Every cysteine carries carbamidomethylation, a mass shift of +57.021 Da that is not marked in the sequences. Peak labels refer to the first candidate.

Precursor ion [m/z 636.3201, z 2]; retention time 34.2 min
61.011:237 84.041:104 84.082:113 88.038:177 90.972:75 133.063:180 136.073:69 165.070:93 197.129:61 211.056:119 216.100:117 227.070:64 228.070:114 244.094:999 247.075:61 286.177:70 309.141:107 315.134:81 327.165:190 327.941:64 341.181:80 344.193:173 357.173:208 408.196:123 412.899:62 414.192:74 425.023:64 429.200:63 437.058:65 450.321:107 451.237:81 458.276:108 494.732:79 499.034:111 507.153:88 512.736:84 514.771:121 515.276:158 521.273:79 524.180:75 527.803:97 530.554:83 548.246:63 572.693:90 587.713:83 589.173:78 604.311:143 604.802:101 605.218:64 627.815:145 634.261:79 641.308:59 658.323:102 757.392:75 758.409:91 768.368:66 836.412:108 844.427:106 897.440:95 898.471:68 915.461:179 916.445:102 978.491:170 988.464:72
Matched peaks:
244.094	b2
357.173	b3
915.461	y8
88.038	a1
978.491	b9
627.815	precursor-NH3^2
408.196	y3
514.771	y9^2
216.100	a2
844.427	y7
658.323	y5
897.440	y8-H2O
521.273	y4
757.392	y6
227.070	b2-NH3
641.308	y5-NH3
Candidate sequences:
  DQLASVHINM[+15.9949]K | near certain
Modifications: oxidation on M10
Calculated mass: 1270.6340 Da
Intensity explained: 38%
Cleavages seen: 8 of 10
Precursor neutral mass: 1270.626 Da
Order taken from the database: D1-Q2, M10-K11

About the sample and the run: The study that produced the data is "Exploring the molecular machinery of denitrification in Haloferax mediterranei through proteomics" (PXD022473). Species: Haloferax mediterranei ATCC 33500. Conditions of this sample: strain: R-4 (ATCC 33500); material: membrane fraction (detergent micelles); genotype: wild type; treatment: anaerobic with 50 mM nitrate (denitrifying); time: 6 days anaerobic incubation; medium: 20% salt water with 0.5% yeast extract; extract: Triton X-100 solubilised membrane proteins; method: reversed-phase peptide LC, positive ESI QTOF, Auto MS/MS. Digest: trypsin. Peptide fragmentation: CID.